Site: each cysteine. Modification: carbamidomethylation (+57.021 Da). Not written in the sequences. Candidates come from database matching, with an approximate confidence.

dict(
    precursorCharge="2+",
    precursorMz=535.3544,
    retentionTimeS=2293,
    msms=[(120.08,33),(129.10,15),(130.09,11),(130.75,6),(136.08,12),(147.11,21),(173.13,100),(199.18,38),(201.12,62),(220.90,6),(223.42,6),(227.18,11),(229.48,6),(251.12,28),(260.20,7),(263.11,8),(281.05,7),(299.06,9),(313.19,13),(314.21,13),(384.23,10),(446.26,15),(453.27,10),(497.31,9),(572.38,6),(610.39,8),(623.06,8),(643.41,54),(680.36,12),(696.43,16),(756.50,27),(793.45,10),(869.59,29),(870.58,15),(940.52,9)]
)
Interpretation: SLLIAQLALK
Match confidence: 99%
Modifications: none
Formula: C50H92N12O13
Calculated monoisotopic mass: 1068.6907 Da
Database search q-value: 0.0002
Measured neutral mass: 1068.694 Da
Marked peaks: 173.13 -> a2, 201.12 -> b2, 643.41 -> y6, 199.18 -> internal LL-CO, 869.59 -> y8, 756.50 -> y7, 147.11 -> y1, 129.10 -> y1-H2O, 314.21 -> b3, 313.19 -> internal IAQ, 130.09 -> y1-NH3, 227.18 -> internal LL, 384.23 -> internal AQLA, 260.20 -> y2, 572.38 -> y5

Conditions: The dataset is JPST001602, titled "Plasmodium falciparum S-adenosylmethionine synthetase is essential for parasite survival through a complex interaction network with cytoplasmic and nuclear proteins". The peptides result from digestion with trypsin. The method of fragmentation was HCD.